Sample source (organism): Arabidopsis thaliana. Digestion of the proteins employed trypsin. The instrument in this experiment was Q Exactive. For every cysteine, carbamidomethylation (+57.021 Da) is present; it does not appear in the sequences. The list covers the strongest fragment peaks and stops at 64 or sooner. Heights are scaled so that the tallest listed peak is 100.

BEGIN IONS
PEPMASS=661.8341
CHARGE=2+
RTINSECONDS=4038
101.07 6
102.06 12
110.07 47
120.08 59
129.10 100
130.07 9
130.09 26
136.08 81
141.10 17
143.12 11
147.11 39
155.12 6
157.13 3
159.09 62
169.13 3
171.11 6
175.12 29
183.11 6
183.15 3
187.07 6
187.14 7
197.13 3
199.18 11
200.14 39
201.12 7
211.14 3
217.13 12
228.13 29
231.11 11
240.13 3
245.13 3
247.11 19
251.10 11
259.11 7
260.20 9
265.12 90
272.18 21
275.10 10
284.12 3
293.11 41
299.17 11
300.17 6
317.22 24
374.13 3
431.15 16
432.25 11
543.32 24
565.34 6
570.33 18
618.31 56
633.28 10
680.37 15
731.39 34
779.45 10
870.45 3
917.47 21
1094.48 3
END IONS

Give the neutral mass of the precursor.
Computed: 1321.654 Da. Method: (m/z − 1.00728) × 2.

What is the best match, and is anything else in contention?
EYIWIGEDGLK (near certain)

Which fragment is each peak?
102.06: a1 | 129.10: y1-H2O | 130.09: y1-NH3 | 136.08: Imm-Y | 143.12: IG-CO internal | 147.11: y1 | 159.09: Imm-W | 171.11: IG internal | 187.07: GE internal | 260.20: y2 | 265.12: a2 | 272.18: IW-CO internal | 275.10: b2-H2O | 293.11: b2 | 300.17: IW internal | 317.22: y3 | 432.25: y4 | 618.31: y6 | 731.39: y7 | 917.47: y8

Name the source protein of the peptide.
Thalianol synthase 1 (THAS1, Q9FI37), residues 401 to 411; number of other genes with the same peptide: 2.

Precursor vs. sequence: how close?
Compared with the calculated m/z (661.8350), the error amounts to -1.3 ppm.